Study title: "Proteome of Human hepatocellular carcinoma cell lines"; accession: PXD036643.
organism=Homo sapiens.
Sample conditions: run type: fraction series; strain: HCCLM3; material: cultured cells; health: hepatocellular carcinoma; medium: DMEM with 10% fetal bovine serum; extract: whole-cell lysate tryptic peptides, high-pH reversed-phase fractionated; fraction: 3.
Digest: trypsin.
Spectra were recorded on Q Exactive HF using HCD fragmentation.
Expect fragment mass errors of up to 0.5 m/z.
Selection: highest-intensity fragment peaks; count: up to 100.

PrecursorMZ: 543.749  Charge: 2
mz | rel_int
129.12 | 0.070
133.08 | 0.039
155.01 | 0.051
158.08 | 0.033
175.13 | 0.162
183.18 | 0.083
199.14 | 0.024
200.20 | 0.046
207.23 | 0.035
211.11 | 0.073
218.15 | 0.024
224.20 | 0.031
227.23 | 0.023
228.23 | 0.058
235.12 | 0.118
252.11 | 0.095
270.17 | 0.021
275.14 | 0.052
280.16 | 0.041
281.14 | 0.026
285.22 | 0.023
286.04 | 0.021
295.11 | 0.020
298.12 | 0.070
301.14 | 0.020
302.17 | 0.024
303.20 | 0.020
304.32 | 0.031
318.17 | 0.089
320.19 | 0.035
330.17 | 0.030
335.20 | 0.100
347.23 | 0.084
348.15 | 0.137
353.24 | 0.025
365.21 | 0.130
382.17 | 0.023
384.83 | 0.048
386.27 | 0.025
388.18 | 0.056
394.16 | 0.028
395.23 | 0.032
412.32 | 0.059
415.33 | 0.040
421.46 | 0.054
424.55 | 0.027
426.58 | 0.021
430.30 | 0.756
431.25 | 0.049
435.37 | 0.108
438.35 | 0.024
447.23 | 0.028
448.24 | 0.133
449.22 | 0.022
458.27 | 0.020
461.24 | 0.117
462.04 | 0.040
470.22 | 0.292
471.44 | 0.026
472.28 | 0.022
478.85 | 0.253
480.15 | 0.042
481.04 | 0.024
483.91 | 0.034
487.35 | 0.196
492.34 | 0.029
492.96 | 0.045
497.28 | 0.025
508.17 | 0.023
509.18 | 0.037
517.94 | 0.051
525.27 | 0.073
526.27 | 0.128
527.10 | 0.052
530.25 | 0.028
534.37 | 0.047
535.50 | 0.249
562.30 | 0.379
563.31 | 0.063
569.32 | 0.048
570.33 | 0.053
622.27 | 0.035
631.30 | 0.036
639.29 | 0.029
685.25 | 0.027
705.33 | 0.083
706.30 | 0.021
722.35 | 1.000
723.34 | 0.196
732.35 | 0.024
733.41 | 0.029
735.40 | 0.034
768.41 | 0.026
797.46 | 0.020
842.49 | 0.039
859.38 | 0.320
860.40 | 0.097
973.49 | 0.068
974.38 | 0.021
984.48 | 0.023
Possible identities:
1. LNHC(+57.02)NLC(+57.02)R, 99%
Chemical formula: C42H71N17O13S2
Monoisotopic mass: 1085.4859 Da
Bond coverage: 7 of 7
Protein: Dynamin-like GTPase OPA1, mitochondrial (OPA1, O60313)
Position in protein: 850-857
Annotated peaks: [(158.08, "y1-NH3"), (175.13, "y1"), (200.20, "a2"), (211.11, "b2-NH3"), (228.23, "b2"), (318.17, "y2-NH3"), (335.20, "y2"), (347.23, "b3-H2O"), (348.15, "b3-NH3"), (365.21, "b3"), (430.30, "y6 2+ or y3-H2O"), (448.24, "y3"), (449.22, "y3 M+1"), (487.35, "y7 2+"), (508.17, "b4-NH3"), (525.27, "b4"), (562.30, "y4"), (563.31, "y4 M+1"), (622.27, "b5-NH3"), (639.29, "b5"), (705.33, "y5-NH3"), (706.30, "y5-NH3 M+1"), (722.35, "y5"), (723.34, "y5 M+1"), (735.40, "b6-NH3"), (859.38, "y6"), (860.40, "y6 M+1"), (973.49, "y7"), (974.38, "y7 M+1")]